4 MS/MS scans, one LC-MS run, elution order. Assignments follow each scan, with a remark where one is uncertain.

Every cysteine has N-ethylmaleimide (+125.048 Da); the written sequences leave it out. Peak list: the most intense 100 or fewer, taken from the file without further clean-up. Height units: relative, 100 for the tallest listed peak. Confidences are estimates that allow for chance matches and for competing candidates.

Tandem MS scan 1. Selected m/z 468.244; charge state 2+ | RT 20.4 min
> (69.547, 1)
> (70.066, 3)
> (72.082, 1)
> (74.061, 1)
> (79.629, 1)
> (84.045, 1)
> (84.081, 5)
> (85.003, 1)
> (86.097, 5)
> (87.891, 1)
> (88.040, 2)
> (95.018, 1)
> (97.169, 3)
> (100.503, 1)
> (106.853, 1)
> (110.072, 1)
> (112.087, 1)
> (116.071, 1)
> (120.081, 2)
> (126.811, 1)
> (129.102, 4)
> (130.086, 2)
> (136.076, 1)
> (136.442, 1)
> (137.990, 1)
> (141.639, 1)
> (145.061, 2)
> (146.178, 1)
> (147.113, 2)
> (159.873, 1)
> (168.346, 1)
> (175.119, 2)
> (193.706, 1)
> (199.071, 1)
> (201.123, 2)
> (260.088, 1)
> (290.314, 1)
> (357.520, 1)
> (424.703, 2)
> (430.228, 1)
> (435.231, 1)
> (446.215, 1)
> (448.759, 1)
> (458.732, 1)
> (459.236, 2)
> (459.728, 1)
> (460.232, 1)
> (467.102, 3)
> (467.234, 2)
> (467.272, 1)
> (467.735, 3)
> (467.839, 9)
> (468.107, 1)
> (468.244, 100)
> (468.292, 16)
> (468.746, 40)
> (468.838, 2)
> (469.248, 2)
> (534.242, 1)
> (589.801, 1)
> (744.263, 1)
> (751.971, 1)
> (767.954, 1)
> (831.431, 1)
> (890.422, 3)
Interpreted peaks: no assignments
Candidate: no peptide assigned
Observed mass: 934.473 Da

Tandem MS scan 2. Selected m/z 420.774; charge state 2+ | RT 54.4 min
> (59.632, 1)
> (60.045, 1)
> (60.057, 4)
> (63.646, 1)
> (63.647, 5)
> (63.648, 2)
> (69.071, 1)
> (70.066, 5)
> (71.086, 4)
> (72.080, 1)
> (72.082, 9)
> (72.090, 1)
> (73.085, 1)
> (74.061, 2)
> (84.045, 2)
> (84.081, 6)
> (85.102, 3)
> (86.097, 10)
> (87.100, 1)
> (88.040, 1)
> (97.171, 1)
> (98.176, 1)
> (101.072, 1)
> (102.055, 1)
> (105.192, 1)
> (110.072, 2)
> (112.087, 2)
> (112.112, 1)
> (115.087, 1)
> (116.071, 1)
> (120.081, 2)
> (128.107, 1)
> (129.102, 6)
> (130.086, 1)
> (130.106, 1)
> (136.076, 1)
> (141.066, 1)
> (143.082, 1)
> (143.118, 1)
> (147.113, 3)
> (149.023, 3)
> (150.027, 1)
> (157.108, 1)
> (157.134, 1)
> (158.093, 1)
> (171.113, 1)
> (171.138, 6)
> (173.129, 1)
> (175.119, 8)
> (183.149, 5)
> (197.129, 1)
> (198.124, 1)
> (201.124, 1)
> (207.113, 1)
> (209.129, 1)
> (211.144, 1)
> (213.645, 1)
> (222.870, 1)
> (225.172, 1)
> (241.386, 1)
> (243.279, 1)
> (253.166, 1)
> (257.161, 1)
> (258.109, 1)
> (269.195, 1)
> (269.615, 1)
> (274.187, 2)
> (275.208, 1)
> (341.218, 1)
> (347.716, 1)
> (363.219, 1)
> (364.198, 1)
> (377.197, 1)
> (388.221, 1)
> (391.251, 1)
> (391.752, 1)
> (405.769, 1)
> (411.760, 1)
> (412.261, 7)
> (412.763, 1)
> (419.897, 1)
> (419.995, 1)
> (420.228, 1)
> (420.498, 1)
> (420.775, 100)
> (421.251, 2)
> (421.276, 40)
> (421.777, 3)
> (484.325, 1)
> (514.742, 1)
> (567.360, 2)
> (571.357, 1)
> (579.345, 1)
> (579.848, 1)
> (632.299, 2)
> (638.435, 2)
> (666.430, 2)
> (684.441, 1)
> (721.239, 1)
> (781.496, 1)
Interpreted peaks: 175.119 (y1+ +R), 274.187 (y2+ +V), 484.325 (y4+ +PL), 571.357 (y5+ +S), 684.441 (y6+ +L), 567.360 (b5+), 666.430 (b6+ +V), 157.108 (y1-H2O+), 158.093 (y1-NH3+), 257.161 (y2-NH3+), 253.166 (b2-NH3+), 638.435 (a6+), 412.261 (parent-NH3++), 420.775 (parent++), 60.045 (Imm-S), 70.066 (Imm-P), 72.082 (Imm-V), 86.097 (Imm-L/I), 112.087 (Imm-R-NH3), 73.085 (Imm-V iso1), 87.100 (Imm-L/I iso1), 412.763 (parent-NH3++ iso1), 421.276 (parent++ iso1), 421.777 (parent++ iso2)
Candidate: RLSPLVR
P(correct): 75%
Alternative assignments: other - 25%
Observed mass: 839.533 Da

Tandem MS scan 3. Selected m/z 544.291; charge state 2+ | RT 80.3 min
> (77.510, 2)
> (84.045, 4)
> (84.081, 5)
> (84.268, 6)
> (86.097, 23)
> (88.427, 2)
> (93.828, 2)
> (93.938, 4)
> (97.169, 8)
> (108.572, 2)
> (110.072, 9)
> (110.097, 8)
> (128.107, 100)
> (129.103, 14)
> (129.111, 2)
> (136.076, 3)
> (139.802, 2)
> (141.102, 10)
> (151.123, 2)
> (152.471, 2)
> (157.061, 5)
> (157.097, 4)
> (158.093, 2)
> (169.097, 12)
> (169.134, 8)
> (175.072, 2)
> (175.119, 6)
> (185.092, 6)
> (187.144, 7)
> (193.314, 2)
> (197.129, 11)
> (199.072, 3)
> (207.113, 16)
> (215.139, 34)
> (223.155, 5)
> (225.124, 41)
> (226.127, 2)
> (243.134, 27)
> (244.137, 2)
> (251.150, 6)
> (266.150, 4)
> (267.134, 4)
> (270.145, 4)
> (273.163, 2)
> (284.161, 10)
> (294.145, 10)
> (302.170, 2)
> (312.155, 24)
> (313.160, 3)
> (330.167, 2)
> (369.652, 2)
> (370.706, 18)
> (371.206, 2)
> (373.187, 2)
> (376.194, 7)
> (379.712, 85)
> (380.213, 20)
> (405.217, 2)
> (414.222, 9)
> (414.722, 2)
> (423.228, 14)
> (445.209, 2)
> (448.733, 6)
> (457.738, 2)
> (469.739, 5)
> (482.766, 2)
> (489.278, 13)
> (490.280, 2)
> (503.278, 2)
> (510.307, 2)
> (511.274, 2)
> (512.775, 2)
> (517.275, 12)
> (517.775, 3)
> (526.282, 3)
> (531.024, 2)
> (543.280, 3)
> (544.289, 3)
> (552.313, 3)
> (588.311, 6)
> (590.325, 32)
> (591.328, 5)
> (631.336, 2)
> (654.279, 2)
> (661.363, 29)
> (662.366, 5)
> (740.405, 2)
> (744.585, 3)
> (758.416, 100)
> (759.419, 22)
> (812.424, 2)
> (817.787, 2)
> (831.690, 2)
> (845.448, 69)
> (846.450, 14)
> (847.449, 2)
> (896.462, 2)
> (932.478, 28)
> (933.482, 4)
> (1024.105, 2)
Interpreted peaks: no assignments
Candidate: unknown
Observed mass: 1086.567 Da

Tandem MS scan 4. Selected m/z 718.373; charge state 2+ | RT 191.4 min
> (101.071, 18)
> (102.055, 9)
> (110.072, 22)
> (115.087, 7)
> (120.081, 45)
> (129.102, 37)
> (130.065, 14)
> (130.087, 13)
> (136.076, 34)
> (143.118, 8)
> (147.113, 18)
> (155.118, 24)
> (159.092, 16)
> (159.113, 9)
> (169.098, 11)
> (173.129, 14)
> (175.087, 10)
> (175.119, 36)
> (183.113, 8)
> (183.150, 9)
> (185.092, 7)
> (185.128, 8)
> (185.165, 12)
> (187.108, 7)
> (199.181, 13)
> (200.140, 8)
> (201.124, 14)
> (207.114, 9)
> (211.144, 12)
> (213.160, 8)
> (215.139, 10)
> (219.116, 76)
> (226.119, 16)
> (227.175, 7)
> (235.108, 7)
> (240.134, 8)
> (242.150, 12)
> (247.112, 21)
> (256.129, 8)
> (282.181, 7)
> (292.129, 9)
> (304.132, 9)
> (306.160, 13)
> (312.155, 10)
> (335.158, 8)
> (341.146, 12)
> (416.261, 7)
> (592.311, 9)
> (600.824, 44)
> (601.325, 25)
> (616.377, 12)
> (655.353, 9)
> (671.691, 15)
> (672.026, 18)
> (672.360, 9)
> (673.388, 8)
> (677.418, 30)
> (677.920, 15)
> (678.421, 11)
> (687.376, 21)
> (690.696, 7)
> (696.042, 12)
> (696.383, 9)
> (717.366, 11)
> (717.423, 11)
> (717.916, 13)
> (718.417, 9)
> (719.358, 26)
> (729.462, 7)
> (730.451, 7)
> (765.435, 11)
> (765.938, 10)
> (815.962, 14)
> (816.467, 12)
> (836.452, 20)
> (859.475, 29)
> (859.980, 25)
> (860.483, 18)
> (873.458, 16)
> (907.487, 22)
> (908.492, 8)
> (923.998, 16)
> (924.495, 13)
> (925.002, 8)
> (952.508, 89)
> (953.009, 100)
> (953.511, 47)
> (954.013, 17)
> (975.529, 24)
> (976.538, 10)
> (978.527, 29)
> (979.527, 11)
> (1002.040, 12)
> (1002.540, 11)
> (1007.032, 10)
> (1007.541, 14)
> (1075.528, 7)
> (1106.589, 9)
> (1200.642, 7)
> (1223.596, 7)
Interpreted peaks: no assignments
Candidate: not identified
Observed mass: 1434.731 Da

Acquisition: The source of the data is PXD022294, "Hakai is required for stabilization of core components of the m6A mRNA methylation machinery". The sample derives from Drosophila melanogaster. Sample details: strain: S2R+; material: cells; genotype: control knockdown (lacZ dsRNA). The protein sample was treated with trypsin for digestion. Spectra were recorded on Q Exactive Plus using HCD fragmentation.